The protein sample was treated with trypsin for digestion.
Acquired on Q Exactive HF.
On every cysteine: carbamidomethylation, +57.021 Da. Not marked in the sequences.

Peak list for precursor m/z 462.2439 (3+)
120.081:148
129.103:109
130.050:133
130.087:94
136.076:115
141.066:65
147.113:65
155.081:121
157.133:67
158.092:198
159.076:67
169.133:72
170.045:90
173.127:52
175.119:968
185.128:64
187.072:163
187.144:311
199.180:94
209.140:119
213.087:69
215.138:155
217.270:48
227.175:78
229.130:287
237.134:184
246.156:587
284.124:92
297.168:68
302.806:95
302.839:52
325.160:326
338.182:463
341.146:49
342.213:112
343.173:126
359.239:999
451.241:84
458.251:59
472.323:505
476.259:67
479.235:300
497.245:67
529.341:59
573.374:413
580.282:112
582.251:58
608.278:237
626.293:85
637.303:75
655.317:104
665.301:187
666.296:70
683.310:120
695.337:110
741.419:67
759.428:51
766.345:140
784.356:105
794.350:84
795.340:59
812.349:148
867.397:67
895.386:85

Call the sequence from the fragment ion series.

Precursor m/z 462.2439, charge 3+, neutral mass 1383.710 Da.

From the C-terminus, the y series, with water plus one proton (19.018) as its origin:
y1 175.119: +156.101 = R
y2 246.156: +71.037 = A
y3 359.239: +113.083 = L/I
y4 472.323: +113.084 = L/I
y5 573.374: +101.051 = T
y7 759.428: +186.054 = a gap consistent with A + D, or E + G
Mass difference, last y ion to MH+: 625.29 = a stretch that the mass alone does not identify

Reading the b ions from the N-terminus, with a proton (1.007) as the start:
b(n) 187.072: +186.065 = a gap consistent with W, or A + D, or E + G
b(n) 343.173: +156.101 = R
b(n) 497.245: +154.072 = a gap consistent with G + P
b(n) 626.293: +129.048 = E
b(n) 683.310: +57.017 = G
b(n) 812.349: +129.039 = E

Combined: [186.065 Da]R[154.072 Da]EGETLLAR. These steps give only the mass of each gap. L is written for L/I.

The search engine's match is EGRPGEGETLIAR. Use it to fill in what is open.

EG accounts for the 186.065 gap (calc. 186.064).
PG accounts for the 154.072 gap (calc. 154.074).
Its calculated mass is 1383.711 Da, and the precursor gives 1383.710.

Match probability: 0.99
Fragment annotation: 155.081 = PG internal; 157.133 = IA-CO internal; 158.092 = y(1)-NH3; 159.076 = a(2); 175.119 = y(1); 185.128 = IA internal; 187.072 = b(2); 187.144 = TL-CO internal; 199.180 = LI-CO internal; 215.138 = TL internal; 227.175 = LI internal; 229.130 = y(2)-NH3; 246.156 = y(2); 284.124 = PGE internal; 325.160 = b(3)-H2O; 341.146 = PGEG internal; 342.213 = y(3)-NH3; 343.173 = b(3); 359.239 = y(3); 472.323 = y(4); 479.235 = b(5)-H2O; 497.245 = b(5); 573.374 = y(5); 608.278 = b(6)-H2O; 626.293 = b(6); 655.317 = a(7); 665.301 = b(7)-H2O; 683.310 = b(7); 741.419 = y(7)-H2O; 759.428 = y(7); 784.356 = a(8); 794.350 = b(8)-H2O; 812.349 = b(8); 895.386 = b(9)-H2O